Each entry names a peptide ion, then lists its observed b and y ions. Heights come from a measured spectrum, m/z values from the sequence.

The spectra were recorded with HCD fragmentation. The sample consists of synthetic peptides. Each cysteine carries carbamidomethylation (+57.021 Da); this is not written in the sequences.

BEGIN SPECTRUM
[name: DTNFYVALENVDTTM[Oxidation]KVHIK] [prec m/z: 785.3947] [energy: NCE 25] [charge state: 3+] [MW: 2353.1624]
| m/z | I | Annotation |
| :--- | :--- | :--- |
| 147.113 | 1 | y1 |
| 217.082 | 8 | b2 |
| 331.125 | 17 | b3 |
| 397.256 | 3 | y3 |
| 478.193 | 17 | b4 |
| 641.257 | 6 | b5 |
| 651.348 | 5 | y11^2 |
| 715.869 | 8 | y12^2 |
| 740.325 | 3 | b6 |
| 772.411 | 21 | y13^2 |
| 807.930 | 74 | y14^2 |
| 857.464 | 77 | y15^2 |
| 938.995 | 100 | y16^2 |
| 973.550 | 1 | y8 |
| 1012.530 | 34 | y17^2 |
| 1069.551 | 23 | y18^2 |
| 1088.577 | 5 | y9 |
END SPECTRUM

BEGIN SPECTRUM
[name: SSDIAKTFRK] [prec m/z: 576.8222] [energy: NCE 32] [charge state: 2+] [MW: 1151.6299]
| m/z | I | Annotation |
| :--- | :--- | :--- |
| 147.113 | 15 | y1 |
| 175.071 | 11 | b2 |
| 290.098 | 75 | b3 |
| 340.216 | 5 | y5^2 |
| 375.735 | 8 | y6^2 |
| 403.182 | 13 | b4 |
| 432.277 | 21 | y7^2 |
| 450.282 | 10 | y3 |
| 474.219 | 8 | b5 |
| 489.790 | 20 | y8^2 |
| 503.769 | 10 | b9^2 |
| 533.306 | 16 | y9^2 |
| 551.330 | 54 | y4 |
| 679.425 | 54 | y5 |
| 750.462 | 100 | y6 |
| 863.546 | 19 | y7 |
| 978.573 | 15 | y8 |
| 1006.532 | 4 | b9 |
END SPECTRUM

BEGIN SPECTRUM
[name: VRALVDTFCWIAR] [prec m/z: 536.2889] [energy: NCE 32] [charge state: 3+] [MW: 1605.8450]
| m/z | I | Annotation |
| :--- | :--- | :--- |
| 175.119 | 30 | y1 |
| 246.156 | 21 | y2 |
| 353.179 | 10 | y5^2 |
| 359.240 | 34 | y3 |
| 378.224 | 8 | b7^2 |
| 440.298 | 13 | b4 |
| 539.366 | 16 | b5 |
| 545.319 | 88 | y4 |
| 654.393 | 47 | b6 |
| 705.350 | 100 | y5 |
| 755.441 | 61 | b7 |
| 852.419 | 13 | y6 |
| 902.509 | 30 | b8 |
| 1062.540 | 8 | b9 |
END SPECTRUM

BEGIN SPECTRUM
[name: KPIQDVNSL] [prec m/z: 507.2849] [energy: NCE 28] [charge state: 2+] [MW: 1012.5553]
| m/z | I | Annotation |
| :--- | :--- | :--- |
| 132.102 | 46 | y1 |
| 219.134 | 79 | y2 |
| 226.155 | 16 | b2 |
| 291.666 | 3 | b5^2 |
| 333.177 | 8 | y3 |
| 339.239 | 26 | b3 |
| 341.200 | 4 | b6^2 |
| 398.222 | 9 | b7^2 |
| 441.738 | 30 | b8^2 |
| 582.325 | 32 | b5 |
| 675.331 | 3 | y6 |
| 681.393 | 74 | b6 |
| 795.436 | 100 | b7 |
| 882.468 | 62 | b8 |
END SPECTRUM

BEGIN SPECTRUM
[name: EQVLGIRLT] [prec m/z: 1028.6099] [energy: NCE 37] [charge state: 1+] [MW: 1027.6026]
| m/z | I | Annotation |
| :--- | :--- | :--- |
| 233.150 | 4 | y2 |
| 258.108 | 100 | b2 |
| 357.177 | 55 | b3 |
| 389.251 | 8 | y3 |
| 470.261 | 7 | b4 |
| 502.335 | 4 | y4 |
| 527.282 | 20 | b5 |
| 559.356 | 7 | y5 |
| 640.366 | 6 | b6 |
| 672.440 | 5 | y6 |
| 771.509 | 4 | y7 |
| 796.468 | 44 | b7 |
| 899.567 | 22 | y8 |
| 909.552 | 11 | b8 |
END SPECTRUM